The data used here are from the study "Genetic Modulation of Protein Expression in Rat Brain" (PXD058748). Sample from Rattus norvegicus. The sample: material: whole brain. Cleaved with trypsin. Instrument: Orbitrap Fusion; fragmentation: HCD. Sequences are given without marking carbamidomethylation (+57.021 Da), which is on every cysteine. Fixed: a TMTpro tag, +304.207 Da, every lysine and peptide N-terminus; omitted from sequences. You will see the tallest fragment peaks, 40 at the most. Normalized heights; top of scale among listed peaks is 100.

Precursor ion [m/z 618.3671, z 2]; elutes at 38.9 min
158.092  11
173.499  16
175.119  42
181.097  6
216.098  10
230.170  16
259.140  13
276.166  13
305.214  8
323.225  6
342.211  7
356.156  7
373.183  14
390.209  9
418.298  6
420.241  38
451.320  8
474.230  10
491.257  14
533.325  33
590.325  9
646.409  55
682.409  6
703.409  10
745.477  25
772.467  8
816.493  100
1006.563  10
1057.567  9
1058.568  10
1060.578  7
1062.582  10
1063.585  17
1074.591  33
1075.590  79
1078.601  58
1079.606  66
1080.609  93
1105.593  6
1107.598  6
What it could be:
1. DLLVTNTR (99%)
Theoretical neutral mass: 1234.7206 Da; Precursor error: -0.8 ppm; Intensity explained: 46%; Backbone bonds with an ion: 7 of 7; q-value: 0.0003; Source protein: Receptor-type tyrosine-protein phosphatase alpha (Ptpra, Q03348)
Identified fragments:
158.092  11 y1-NH3
173.499  16 ?
175.119  42 y1
181.097  6 ?
216.098  10 int(TN)
230.170  16 ?
259.140  13 y2-NH3
276.166  13 y2
305.214  8 cleaved tag
323.225  6 ?
342.211  7 ?
356.156  7 ?
373.183  14 y3-NH3
390.209  9 y3
418.298  6 ?
420.241  38 b1
451.320  8 ?
474.230  10 y4-NH3
491.257  14 y4
533.325  33 b2
590.325  9 y5
646.409  55 b3
682.409  6 ?
703.409  10 y6
745.477  25 b4
772.467  8 ?
816.493  100 y7
1006.563  10 ?
1057.567  9 ?
1058.568  10 ?
1060.578  7 ?
1062.582  10 ?
1063.585  17 ?
1074.591  33 ?
1075.590  79 ?
1078.601  58 ?
1079.606  66 ?
1080.609  93 ?
1105.593  6 ?
1107.598  6 ?